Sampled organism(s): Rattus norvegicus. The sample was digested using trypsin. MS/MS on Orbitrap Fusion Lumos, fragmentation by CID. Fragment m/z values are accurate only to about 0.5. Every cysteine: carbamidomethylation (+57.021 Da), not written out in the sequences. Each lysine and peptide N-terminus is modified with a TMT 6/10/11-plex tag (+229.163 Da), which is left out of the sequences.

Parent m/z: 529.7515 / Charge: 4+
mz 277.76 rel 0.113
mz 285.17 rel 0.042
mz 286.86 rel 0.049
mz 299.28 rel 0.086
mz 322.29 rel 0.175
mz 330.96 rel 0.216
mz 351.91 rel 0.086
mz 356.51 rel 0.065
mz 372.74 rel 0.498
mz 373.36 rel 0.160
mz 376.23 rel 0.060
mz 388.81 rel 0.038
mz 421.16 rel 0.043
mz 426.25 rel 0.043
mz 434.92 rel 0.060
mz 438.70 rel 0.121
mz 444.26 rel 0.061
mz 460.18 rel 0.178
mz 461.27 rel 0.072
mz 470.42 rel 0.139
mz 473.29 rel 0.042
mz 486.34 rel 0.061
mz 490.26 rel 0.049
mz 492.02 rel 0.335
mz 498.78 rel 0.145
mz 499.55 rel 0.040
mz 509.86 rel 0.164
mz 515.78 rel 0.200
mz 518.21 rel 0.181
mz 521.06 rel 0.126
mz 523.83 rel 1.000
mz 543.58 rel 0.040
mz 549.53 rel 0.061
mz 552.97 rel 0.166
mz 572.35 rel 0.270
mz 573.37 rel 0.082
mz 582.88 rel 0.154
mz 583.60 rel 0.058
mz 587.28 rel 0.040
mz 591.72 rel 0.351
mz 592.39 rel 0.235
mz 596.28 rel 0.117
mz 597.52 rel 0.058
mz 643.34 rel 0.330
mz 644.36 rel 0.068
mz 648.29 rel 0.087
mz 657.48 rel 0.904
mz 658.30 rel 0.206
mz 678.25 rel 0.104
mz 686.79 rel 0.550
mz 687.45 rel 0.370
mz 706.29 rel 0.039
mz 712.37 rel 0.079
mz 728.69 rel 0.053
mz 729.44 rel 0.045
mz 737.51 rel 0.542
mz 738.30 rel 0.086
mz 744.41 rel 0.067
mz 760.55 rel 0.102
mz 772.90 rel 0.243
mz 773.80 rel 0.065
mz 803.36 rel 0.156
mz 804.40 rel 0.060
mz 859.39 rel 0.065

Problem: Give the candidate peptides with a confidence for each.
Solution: LTQACMEGHDFHEGVR [99%]

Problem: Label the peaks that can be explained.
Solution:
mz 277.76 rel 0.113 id unassigned
mz 285.17 rel 0.042 id unassigned
mz 286.86 rel 0.049 id unassigned
mz 299.28 rel 0.086 id y5++
mz 322.29 rel 0.175 id unassigned
mz 330.96 rel 0.216 id unassigned
mz 351.91 rel 0.086 id unassigned
mz 356.51 rel 0.065 id unassigned
mz 372.74 rel 0.498 id y6++
mz 373.36 rel 0.160 id unassigned
mz 376.23 rel 0.060 id unassigned
mz 388.81 rel 0.038 id unassigned
mz 421.16 rel 0.043 id unassigned
mz 426.25 rel 0.043 id b2-H2O
mz 434.92 rel 0.060 id unassigned
mz 438.70 rel 0.121 id y11+++
mz 444.26 rel 0.061 id b2
mz 460.18 rel 0.178 id y4
mz 461.27 rel 0.072 id y4 iso1
mz 470.42 rel 0.139 id unassigned
mz 473.29 rel 0.042 id unassigned
mz 486.34 rel 0.061 id unassigned
mz 490.26 rel 0.049 id unassigned
mz 492.02 rel 0.335 id y12+++
mz 498.78 rel 0.145 id y8++
mz 499.55 rel 0.040 id unassigned
mz 509.86 rel 0.164 id unassigned
mz 515.78 rel 0.200 id y13+++
mz 518.21 rel 0.181 id y9-H2O++
mz 521.06 rel 0.126 id unassigned
mz 523.83 rel 1.000 id unassigned
mz 543.58 rel 0.040 id unassigned
mz 549.53 rel 0.061 id unassigned
mz 552.97 rel 0.166 id unassigned
mz 572.35 rel 0.270 id b3
mz 573.37 rel 0.082 id b3 iso1
mz 582.88 rel 0.154 id y10-H2O++
mz 583.60 rel 0.058 id unassigned
mz 587.28 rel 0.040 id unassigned
mz 591.72 rel 0.351 id y10++
mz 592.39 rel 0.235 id unassigned
mz 596.28 rel 0.117 id unassigned
mz 597.52 rel 0.058 id unassigned
mz 643.34 rel 0.330 id b4
mz 644.36 rel 0.068 id b4 iso1
mz 648.29 rel 0.087 id y11-H2O++ or b15+++
mz 657.48 rel 0.904 id y11++
mz 658.30 rel 0.206 id unassigned
mz 678.25 rel 0.104 id unassigned
mz 686.79 rel 0.550 id b10++
mz 687.45 rel 0.370 id unassigned
mz 706.29 rel 0.039 id unassigned
mz 712.37 rel 0.079 id unassigned
mz 728.69 rel 0.053 id unassigned
mz 729.44 rel 0.045 id unassigned
mz 737.51 rel 0.542 id y12++
mz 738.30 rel 0.086 id unassigned
mz 744.41 rel 0.067 id y6
mz 760.55 rel 0.102 id b11++
mz 772.90 rel 0.243 id y13++
mz 773.80 rel 0.065 id unassigned
mz 803.36 rel 0.156 id b5
mz 804.40 rel 0.060 id b5 iso1
mz 859.39 rel 0.065 id y7

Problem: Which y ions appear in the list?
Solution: y4, y5, y6, y7, y8, y10, y11, y12 and y13.

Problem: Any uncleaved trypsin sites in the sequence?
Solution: None were missed.

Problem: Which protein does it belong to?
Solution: 3-hydroxyisobutyryl-CoA hydrolase, mitochondrial (Hibch, Q5XIE6), residues 331 to 346.